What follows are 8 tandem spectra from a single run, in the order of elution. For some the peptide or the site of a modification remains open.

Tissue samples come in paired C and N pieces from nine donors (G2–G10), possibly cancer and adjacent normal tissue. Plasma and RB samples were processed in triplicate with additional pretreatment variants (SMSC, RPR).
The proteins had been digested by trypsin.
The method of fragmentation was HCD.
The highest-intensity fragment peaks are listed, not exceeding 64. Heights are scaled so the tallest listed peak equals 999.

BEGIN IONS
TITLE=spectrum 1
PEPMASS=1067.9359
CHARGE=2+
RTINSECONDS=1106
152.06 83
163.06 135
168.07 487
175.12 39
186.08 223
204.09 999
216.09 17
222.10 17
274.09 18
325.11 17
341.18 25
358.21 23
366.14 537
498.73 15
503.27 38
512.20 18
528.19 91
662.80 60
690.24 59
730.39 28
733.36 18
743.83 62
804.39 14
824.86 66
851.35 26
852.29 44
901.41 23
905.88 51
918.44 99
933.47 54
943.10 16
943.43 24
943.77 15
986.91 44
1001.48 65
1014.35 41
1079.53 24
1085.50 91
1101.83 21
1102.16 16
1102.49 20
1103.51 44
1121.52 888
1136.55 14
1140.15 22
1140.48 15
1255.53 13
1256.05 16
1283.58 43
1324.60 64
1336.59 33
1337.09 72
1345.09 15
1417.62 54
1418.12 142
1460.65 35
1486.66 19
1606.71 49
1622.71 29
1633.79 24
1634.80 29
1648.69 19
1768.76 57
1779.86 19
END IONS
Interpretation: NATEAAWR, glycosylated (about 1216 Da of glycan, composition uncertain)
Certainty: strong, 90%
Matched peaks: 175.12 = y1 | 503.27 = y4 | 733.36 = y6 | 804.39 = y7 | 168.07 = oxonium HexNAc-2H2O | 186.08 = oxonium HexNAc-H2O | 204.09 = oxonium HexNAc | 366.14 = oxonium HexHexNAc | 528.19 = oxonium Hex2HexNAc | 662.80 = Y2++ | 743.83 = Y3++ | 824.86 = Y4++ | 905.88 = Y5++ | 918.44 = Y0 | 1121.52 = Y1 | 1324.60 = Y2 | 1486.66 = Y3 | 1648.69 = Y4

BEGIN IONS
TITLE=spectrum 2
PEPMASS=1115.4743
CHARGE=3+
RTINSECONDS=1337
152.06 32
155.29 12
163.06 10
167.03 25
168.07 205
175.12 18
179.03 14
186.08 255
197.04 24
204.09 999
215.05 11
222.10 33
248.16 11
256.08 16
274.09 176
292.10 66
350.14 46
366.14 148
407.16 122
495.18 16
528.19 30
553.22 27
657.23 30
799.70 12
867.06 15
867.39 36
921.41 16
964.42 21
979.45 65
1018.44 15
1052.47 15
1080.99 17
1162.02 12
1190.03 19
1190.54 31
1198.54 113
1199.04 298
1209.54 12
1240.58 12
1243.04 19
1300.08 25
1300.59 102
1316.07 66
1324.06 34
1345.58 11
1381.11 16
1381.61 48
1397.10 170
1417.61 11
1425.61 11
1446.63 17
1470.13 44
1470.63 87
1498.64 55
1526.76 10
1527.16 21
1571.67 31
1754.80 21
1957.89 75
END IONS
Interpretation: no reliable match

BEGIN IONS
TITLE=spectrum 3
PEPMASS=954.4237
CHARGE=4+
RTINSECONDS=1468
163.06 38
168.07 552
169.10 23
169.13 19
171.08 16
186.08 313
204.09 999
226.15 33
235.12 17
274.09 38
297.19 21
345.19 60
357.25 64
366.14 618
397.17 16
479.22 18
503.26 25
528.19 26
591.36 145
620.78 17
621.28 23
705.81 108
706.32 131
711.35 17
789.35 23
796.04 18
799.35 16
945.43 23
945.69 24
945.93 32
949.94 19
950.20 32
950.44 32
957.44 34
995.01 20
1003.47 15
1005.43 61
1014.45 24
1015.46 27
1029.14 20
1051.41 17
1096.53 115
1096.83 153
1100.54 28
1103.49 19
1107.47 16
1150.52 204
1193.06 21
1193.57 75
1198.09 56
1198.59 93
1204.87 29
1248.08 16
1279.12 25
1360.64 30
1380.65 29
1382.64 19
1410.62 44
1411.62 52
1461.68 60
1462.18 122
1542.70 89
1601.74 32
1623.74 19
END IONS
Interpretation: APKPVEMVENSTDPHPIK with an N-glycan of about 1826 Da, composition not settled
Certainty: strong, 90%
Matched peaks: 357.25 = y3 | 591.36 = y5 | 169.10 = b2 | 297.19 = b3 | 345.19 = y6-NH3++ | 1380.65 = b13-H2O | 168.07 = oxonium HexNAc-2H2O | 186.08 = oxonium HexNAc-H2O | 204.09 = oxonium HexNAc | 366.14 = oxonium HexHexNAc | 528.19 = oxonium Hex2HexNAc | 995.01 = Y0++ | 1096.53 = Y1++ | 1198.09 = Y2++ | 1279.12 = Y3++ | 226.15 = int(PK) | 235.12 = int(PH) | 1198.59 = Y2++ isotope

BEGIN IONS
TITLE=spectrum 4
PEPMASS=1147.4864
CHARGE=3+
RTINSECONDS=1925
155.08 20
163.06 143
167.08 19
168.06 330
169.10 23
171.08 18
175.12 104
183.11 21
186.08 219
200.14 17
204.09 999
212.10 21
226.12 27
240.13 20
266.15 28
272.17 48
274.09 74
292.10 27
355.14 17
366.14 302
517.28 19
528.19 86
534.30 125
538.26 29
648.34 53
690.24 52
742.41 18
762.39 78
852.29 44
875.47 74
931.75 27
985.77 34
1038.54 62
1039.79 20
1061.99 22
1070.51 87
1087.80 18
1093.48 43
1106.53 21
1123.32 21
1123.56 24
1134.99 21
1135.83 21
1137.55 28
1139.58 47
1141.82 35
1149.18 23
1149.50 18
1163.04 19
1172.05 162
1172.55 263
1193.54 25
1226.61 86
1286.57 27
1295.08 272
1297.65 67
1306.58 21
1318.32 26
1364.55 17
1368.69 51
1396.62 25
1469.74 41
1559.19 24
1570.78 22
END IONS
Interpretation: MDPPC(+57.02)TNTTAASTYLNNPYVR carrying about 1054 Da of N-glycan of unsettled composition
Certainty: strong, 90%
Matched peaks: 175.12 = y1 | 534.30 = y4 | 648.34 = y5 | 762.39 = y6 | 875.47 = y7 | 1038.54 = y8 | 1139.58 = y9 | 1226.61 = y10 | 1297.65 = y11 | 1368.69 = y12 | 1469.74 = y13 | 1570.78 = y14 | 1070.51 = y19++ | 517.28 = y4-NH3 | 1061.99 = y19-NH3++ | 168.06 = oxonium HexNAc-2H2O | 186.08 = oxonium HexNAc-H2O | 204.09 = oxonium HexNAc | 366.14 = oxonium HexHexNAc | 528.19 = oxonium Hex2HexNAc | 1193.54 = Y0++ | 1295.08 = Y1++ | 1396.62 = Y2++ | 212.10 = int(NP) | 355.14 = int(PPC(+57.02))

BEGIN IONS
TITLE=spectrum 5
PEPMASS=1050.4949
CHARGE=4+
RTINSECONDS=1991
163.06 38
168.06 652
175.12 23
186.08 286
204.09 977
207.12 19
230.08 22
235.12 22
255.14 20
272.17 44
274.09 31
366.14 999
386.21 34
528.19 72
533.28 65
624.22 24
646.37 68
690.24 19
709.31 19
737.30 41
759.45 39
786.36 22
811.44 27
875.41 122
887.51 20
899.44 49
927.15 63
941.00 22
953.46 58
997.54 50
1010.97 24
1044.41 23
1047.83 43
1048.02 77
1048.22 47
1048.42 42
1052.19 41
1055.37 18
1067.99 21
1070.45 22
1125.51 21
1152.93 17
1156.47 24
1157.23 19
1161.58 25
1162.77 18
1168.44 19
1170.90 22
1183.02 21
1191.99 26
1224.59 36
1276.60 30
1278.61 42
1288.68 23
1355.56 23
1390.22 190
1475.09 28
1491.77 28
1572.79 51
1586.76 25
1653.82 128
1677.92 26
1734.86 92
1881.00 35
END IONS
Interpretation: unknown

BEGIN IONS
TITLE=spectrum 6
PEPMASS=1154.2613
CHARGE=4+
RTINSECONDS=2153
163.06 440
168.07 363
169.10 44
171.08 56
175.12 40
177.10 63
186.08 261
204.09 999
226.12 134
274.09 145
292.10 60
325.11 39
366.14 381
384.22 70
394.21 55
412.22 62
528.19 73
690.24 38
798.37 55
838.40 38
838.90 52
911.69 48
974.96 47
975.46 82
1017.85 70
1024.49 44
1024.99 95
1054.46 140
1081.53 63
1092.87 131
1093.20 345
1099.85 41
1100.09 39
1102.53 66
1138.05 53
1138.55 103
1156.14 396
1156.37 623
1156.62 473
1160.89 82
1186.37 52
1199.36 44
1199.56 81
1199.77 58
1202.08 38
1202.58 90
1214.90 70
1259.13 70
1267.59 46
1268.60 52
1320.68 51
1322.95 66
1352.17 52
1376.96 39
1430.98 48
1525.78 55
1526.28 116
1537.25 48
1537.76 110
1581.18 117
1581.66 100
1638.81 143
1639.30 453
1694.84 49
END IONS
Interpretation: VNGTWLQAGVVSWGEGC(+57.02)AQPNRPGIYTR carrying about 1541 Da of N-glycan of unsettled composition
Certainty: strong, 90%
Matched peaks: 175.12 = y1 | 838.40 = y15++ | 974.96 = y17++ | 1024.49 = y18++ | 1102.53 = y20++ | 1138.05 = y21++ | 1202.08 = y22++ | 168.07 = oxonium HexNAc-2H2O | 186.08 = oxonium HexNAc-H2O | 204.09 = oxonium HexNAc | 366.14 = oxonium HexHexNAc | 528.19 = oxonium Hex2HexNAc | 1092.87 = Y1+++ | 1268.60 = Y4+++ | 1537.25 = Y0++ | 1638.81 = Y1++ | 838.90 = y15++ isotope | 975.46 = y17++ isotope | 1024.99 = y18++ isotope | 1093.20 = Y1+++ isotope | 1138.55 = y21++ isotope | 1202.58 = y22++ isotope | 1537.76 = Y0++ isotope | 1639.30 = Y1++ isotope

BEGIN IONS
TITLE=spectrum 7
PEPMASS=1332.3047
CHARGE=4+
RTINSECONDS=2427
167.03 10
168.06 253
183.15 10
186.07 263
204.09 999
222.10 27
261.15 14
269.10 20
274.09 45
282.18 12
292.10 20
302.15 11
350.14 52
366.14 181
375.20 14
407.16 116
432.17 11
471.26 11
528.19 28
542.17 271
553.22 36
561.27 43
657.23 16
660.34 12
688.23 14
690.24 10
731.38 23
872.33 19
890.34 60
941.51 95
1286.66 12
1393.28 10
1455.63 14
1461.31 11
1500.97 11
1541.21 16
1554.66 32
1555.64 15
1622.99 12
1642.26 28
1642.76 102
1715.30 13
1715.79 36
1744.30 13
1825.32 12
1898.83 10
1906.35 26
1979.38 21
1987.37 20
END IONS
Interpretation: no confident match

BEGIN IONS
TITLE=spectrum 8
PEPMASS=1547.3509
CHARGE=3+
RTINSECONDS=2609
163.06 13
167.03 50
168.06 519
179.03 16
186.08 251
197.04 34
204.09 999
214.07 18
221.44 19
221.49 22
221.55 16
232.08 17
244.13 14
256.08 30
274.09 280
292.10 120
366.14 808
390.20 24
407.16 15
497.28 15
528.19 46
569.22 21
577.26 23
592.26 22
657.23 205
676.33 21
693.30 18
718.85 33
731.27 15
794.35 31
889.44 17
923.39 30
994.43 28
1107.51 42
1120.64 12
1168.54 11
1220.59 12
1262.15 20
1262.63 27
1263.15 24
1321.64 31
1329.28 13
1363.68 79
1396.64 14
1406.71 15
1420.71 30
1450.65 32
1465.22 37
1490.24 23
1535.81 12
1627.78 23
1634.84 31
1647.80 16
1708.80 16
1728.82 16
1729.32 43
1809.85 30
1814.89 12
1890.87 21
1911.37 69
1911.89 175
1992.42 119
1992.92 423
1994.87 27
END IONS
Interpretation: ADDKFVN(+2116.76)VTIVTILAETTSDNEK
Certainty: strong, 90%
Elemental formula: C190H311N33O99; Matched intensity: 71%
Matched peaks: 390.20 = y3 | 592.26 = y5 | 693.30 = y6 | 794.35 = y7 | 923.39 = y8 | 994.43 = y9 | 1107.51 = y10 | 1220.59 = y11 | 1321.64 = y12 | 1420.71 = y13 | 1634.84 = y15 | 577.26 = b5 | 676.33 = b6 | 889.44 = b8 | 168.06 = oxonium HexNAc-2H2O | 186.08 = oxonium HexNAc-H2O | 204.09 = oxonium HexNAc | 274.09 = oxonium NeuAc-H2O | 292.10 = oxonium NeuAc | 366.14 = oxonium HexHexNAc | 528.19 = oxonium Hex2HexNAc | 657.23 = oxonium HexHexNAcNeuAc | 1262.15 = Y0++ | 1363.68 = Y1++ | 1465.22 = Y2++ | 244.13 = int(DK)